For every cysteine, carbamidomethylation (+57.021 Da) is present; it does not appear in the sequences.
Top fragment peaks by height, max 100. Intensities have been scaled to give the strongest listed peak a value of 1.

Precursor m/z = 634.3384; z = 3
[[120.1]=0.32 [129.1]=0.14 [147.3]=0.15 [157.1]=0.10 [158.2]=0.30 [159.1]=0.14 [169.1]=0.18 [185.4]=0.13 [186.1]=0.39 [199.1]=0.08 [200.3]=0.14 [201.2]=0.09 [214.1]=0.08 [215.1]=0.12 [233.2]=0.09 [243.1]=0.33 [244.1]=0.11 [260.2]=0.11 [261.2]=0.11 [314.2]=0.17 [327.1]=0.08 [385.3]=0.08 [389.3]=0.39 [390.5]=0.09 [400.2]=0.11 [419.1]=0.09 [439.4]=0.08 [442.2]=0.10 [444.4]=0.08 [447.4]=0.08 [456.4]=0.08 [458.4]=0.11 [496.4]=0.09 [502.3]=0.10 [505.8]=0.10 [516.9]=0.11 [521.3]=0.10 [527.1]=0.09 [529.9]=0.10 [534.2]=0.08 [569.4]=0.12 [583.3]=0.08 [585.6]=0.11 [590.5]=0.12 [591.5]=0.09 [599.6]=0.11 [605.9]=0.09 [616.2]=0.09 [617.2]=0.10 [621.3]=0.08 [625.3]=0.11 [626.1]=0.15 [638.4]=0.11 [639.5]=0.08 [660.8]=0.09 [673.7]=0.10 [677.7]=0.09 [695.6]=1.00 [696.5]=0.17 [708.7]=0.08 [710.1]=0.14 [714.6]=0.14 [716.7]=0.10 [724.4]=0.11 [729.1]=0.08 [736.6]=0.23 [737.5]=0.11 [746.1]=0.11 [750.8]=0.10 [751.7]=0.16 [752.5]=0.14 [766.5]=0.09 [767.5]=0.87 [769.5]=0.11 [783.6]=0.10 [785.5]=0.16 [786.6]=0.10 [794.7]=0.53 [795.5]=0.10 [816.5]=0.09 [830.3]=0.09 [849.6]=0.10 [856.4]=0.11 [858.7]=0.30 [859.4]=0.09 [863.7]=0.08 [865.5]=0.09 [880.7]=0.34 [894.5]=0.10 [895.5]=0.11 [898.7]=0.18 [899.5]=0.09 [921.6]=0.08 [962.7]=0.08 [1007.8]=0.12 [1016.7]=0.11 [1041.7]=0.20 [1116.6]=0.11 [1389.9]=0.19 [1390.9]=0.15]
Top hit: NAGAPTPADVLKTEFELK
Certainty: 99%
PTMs: none | Elemental formula: C85H137N21O28 | Calculated mass: 1899.9942 Da | Cleavages seen: 10 of 17 | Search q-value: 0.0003 | Protein match: Uncharacterized protein (TGME49_225340, S8EUD9) | Order not fixed by the main ion series: N1-A2, P7-V10, L11-K12, T13-F15
Peak assignments: y12^2 = 695.6, y14^2 = 794.7, b2 = 186.1, y3 = 389.3, b3 = 243.1, immonium F = 120.1, a2 = 158.2, y16^2 = 858.7, y12 = 1389.9, b2-17 = 169.1, b4 = 314.2, y1 = 147.3, y12+i = 1390.9, y8 = 1007.8, y2 = 260.2, y13^2 = 746.1, b10 or y7 = 894.5, y6 = 766.5, y15^2 = 830.3

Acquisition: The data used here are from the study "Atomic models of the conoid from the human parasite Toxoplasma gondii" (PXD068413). This one is from Toxoplasma gondii. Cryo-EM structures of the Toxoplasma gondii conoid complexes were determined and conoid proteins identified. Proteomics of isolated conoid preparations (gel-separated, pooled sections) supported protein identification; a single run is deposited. Enzymatic digestion was performed using trypsin. Recorded on Orbitrap Eclipse. Fragment masses are of low resolution, good to about 0.5 m/z.